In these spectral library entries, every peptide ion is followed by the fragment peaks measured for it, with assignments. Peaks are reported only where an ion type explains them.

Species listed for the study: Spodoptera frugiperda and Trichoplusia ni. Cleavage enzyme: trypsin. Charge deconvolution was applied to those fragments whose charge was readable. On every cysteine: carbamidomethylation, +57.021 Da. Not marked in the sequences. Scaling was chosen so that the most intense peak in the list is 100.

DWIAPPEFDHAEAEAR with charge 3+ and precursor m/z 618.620
110.07 7 immonium H
120.08 11 immonium F
141.10 22 AP-CO internal
157.13 3 IA-CO internal
159.09 6 immonium W
169.10 10 AP internal
175.12 16 y1
185.13 3 IA internal
195.11 4 PP internal
199.11 6 PE-CO internal
227.10 11 PE internal
246.16 30 y2
274.12 82 a2
284.10 29 b2-H2O
302.11 100 b2
324.16 6 PPE internal
374.17 2 PEF internal
415.20 13 b3
446.24 10 y4
471.22 3 PPEF internal
489.20 6 PEFD internal
575.28 8 y5
586.25 8 PPEFD internal
626.26 2 PEFDH internal
646.31 14 y6
723.31 4 PPEFDH internal
783.37 37 y7
898.40 10 y8
1045.47 22 y9
1156.50 7 y10-H2O
1174.51 18 y10
1253.55 7 y11-H2O
1271.56 99 y11
1350.60 6 y12-H2O
1368.62 100 y12
1439.65 4 y13
P(correct): 99%